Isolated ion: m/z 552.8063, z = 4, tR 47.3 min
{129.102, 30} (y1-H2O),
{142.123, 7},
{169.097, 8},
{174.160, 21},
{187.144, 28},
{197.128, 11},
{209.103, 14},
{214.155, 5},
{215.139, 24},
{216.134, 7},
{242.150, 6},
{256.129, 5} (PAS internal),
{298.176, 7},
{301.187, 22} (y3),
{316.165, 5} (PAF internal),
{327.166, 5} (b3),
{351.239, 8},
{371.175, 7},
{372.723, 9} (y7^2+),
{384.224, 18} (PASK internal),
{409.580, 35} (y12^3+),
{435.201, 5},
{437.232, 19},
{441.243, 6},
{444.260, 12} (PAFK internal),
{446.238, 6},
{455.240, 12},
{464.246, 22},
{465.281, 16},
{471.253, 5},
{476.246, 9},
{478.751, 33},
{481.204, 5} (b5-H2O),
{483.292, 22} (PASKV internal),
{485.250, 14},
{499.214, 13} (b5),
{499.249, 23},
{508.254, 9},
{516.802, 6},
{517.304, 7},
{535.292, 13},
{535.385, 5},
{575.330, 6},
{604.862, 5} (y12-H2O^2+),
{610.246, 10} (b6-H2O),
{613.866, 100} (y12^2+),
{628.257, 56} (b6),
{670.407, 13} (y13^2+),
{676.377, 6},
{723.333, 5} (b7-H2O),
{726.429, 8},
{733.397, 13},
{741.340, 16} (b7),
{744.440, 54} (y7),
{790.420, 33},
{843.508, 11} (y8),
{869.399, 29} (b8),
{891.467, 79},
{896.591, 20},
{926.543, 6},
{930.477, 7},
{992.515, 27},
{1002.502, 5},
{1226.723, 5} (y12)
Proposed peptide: PQTGDEIQIPASKVPAFKPGK (fairly confident, 90%)
Chemical formula: C100H162N26O30 | Bonds covered: 9 of 20 | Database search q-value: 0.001 | Peptide ends: one end was not made by the enzyme | Order not fixed by the main ion series: P1-T3, G4-D5, P10-K13, P15-K18, P19-K21

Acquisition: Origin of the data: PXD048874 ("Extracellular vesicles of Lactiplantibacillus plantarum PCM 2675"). Sample details: organism: Lactiplantibacillus plantarum; strain: PCM 2675; material: extracellular vesicles; medium: MRS agar. The sample was digested using trypsin. Run on Q Exactive HF.